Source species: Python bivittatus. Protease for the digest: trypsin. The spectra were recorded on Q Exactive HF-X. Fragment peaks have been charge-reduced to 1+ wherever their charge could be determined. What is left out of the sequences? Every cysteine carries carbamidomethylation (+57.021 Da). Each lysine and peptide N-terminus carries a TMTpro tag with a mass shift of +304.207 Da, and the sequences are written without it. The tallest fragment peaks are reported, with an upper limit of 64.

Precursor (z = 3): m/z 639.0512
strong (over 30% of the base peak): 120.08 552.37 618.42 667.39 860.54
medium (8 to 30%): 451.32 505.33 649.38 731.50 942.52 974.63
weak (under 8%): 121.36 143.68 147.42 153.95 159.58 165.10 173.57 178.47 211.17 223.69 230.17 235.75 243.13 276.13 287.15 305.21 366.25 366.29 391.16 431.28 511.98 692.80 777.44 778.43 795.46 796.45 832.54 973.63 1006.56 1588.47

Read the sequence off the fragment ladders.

Precursor at m/z 639.0512 and 3+, hence neutral mass 1914.132 Da.

We read the y series from the C-terminus, starting from water plus a proton (19.018):
y1 451.32: +432.30 = K(+304.21)
y2 552.37: +101.05 = T
y3 667.39: +115.02 = D
y4 795.46: +128.07 = Q
y5 942.52: +147.06 = F
Whole peptide (MH+) minus the last y ion: 972.62 = residues left unassigned

b ions in order from the N-terminus, measured from a proton (1.007):
b2 505.33: +504.32 = a gap that could be L/I + S, or T + V, after taking off the terminal +304.21
b3 618.42: +113.09 = L/I
b4 731.50: +113.08 = L/I
b5 860.54: +129.04 = E
b6 973.63: +113.09 = L/I

Partial sequence: <gap 504.32>LLELFQDTK. Mass does not tell L from I, so L stands for either.

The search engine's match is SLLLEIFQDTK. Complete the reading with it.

[TMTpro]-SL accounts for the 504.32 gap (calc. 504.323).
The peptide's calculated mass is 1914.132 Da.

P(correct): 99%
Interpreted peaks: 120.08 = imm F | 243.13 = int LE | 276.13 = int FQ | 305.21 = cleaved tag | 391.16 = int FQD | 451.32 = y1 | 505.33 = b2 | 552.37 = y2 | 618.42 = b3 | 649.38 = y3-H2O | 667.39 = y3 | 731.50 = b4 | 777.44 = y4-H2O | 778.43 = y4-NH3 | 795.46 = y4 | 832.54 = a5 | 860.54 = b5 | 942.52 = y5 | 973.63 = b6